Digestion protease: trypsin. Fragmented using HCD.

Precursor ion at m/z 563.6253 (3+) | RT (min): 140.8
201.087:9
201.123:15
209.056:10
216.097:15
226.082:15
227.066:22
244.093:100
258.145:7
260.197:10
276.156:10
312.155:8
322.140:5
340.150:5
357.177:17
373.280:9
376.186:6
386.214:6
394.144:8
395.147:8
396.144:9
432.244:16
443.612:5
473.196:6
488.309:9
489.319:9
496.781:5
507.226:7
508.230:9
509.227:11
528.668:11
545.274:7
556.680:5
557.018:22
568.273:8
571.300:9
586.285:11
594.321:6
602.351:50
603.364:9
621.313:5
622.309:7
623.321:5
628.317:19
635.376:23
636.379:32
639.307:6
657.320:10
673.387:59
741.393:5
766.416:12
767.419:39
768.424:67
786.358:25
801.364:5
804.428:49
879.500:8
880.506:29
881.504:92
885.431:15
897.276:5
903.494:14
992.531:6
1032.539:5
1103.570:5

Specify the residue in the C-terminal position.
K, lysine.

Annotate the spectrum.
673.387 y7 | 602.351 y6 | 804.428 y8 | 786.358 b9 | 432.244 y4 | 885.431 b10 | 216.097 b3 | 903.494 y9 | 586.285 b7 | 657.320 b8 | 276.156 y2 | 568.273 b7-H2O | 258.145 y2-H2O | 639.307 b8-H2O | 473.196 b6 | 1103.570 y11 | 1032.539 y10

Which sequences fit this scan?
SGAAQ(deam)GLAEVMAGLGVEK (0.99)

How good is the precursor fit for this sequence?
The expected m/z is 563.6223, making the error +5.3 ppm.

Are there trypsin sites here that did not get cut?
The peptide contains none.